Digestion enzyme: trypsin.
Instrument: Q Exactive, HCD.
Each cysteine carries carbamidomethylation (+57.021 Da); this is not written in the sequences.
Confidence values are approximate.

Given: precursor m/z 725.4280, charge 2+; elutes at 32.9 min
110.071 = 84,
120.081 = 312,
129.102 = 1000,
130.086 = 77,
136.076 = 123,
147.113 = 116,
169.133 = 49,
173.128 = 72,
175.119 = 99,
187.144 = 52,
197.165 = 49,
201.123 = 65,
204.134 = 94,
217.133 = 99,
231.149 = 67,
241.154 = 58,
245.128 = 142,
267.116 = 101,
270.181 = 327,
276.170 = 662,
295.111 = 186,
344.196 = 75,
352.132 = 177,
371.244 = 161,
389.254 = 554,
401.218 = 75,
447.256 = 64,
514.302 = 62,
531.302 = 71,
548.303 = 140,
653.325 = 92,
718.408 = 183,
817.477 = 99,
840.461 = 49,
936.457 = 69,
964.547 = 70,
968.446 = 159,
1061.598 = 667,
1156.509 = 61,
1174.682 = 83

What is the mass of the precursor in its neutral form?
1448.841 Da, where the mass equals 2 times (m/z − 1.00728).

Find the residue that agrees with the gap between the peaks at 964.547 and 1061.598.
The distance between the peaks is 97.051, which fits the residue mass of proline (P), 97.053.

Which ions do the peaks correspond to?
{"129.102": "y1-H2O", "1061.598": "y11", "276.170": "b2", "389.254": "b3", "270.181": "internal VGI", "120.081": "imm F", "718.408": "y8", "371.244": "b3-H2O", "245.128": "internal PF", "548.303": "y6", "147.113": "y1", "817.477": "y9", "217.133": "internal PF-CO", "204.134": "y2", "1174.682": "y12", "130.086": "y1-NH3", "344.196": "internal PFV", "401.218": "internal PFVG", "531.302": "y11²⁺", "964.547": "y10", "447.256": "y5", "514.302": "internal PFVGI"}

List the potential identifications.
1. FKIPFVGITGSVGK, high, 99%